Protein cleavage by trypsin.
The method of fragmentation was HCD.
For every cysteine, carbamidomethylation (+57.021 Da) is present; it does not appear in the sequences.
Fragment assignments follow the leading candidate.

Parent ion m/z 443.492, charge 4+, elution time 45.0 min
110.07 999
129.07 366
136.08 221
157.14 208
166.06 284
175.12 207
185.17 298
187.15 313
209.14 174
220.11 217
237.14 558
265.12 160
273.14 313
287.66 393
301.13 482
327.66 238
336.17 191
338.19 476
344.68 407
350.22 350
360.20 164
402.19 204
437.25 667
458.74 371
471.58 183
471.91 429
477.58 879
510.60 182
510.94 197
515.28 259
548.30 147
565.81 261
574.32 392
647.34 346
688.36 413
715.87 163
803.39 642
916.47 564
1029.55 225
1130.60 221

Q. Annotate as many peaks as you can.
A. 175.12 (y1) | 338.19 (y2) | 437.25 (y3) | 574.32 (y4) | 287.66 (y4^2) | 688.36 (y5) | 344.68 (y5^2) | 803.39 (y6) | 402.19 (y6^2) | 916.47 (y7) | 458.74 (y7^2) | 1029.55 (y8) | 515.28 (y8^2) | 1130.60 (y9) | 565.81 (y9^2) | 647.34 (y10^2) | 715.87 (y11^2) | 477.58 (y11^3) | 510.60 (y12^3) | 548.30 (y13^3) | 129.07 (b2) | 336.17 (y5-17^2) | 209.14 (int. VH-28) | 237.14 (int. VH) | 265.12 (int. YT) | 273.14 (int. HY-28) | 301.13 (int. HY) | 350.22 (int. IVH) | 110.07 (immonium H) | 136.08 (immonium Y) | 510.94 (y12^3 isotope)

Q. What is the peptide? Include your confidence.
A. {"GAIVHYTILN(deam)NHVYR": "confident, 98%"}

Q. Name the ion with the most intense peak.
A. m/z 110.07 = immonium H; the immonium ion of histidine.

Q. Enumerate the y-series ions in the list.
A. y1, y2, y3, y4, y5, y6, y7, y8, y9, y10, y11, y12 and y13.

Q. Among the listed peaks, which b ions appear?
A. b2.